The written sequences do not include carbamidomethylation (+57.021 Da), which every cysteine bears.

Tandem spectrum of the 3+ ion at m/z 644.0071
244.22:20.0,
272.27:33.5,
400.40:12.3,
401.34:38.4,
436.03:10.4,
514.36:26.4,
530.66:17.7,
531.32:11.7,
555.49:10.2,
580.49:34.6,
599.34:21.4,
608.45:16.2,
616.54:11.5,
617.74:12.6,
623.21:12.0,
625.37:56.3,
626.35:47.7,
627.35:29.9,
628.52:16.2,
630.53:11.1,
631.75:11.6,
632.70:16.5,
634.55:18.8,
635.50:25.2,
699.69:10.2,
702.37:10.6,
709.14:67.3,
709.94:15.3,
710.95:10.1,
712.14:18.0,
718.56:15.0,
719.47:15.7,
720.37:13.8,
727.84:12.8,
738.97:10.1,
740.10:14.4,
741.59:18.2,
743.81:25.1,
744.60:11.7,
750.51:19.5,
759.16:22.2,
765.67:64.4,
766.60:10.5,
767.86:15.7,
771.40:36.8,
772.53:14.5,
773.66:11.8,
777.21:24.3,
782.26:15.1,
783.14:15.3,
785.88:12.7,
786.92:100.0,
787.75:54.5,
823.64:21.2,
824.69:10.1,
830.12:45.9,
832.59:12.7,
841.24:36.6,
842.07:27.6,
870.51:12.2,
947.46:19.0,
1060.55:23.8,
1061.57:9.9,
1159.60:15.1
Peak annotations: y2 272.27 | y3 401.34 | y4 514.36 | y6 771.40 | y7 870.51 | y7 2+ 436.03 | y11 2+ 699.69 | b5 719.47 | b7 947.46 | b8 1060.55 | b9 1159.60 | b9 2+ 580.49 | b11 2+ 709.14 | b12 2+ 765.67 | b13 2+ 830.12 | y5-H2O 625.37 | b5-NH3 702.37 | b10-H2O 2+ 635.50 | y6 M+1 772.53 | b8 M+1 1061.57
Matches:
- IQQYWDLLVQELEPR	0.99
PTMs: none
Chemical formula: C89H136N22O26
Precursor error: -0.1 ppm
Explained intensity: 40%
Precursor neutral mass: 1928.999 Da

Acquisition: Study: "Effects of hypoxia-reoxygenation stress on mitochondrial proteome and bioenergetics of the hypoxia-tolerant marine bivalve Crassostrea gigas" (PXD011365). Sample source (organism): Magallana gigas. Experimental condition: material: gill mitochondria; extract: phosphoprotein-enriched mitochondrial proteins. Peptides were produced with trypsin as the protease. Fragment masses are of low resolution, good to about 0.5 m/z.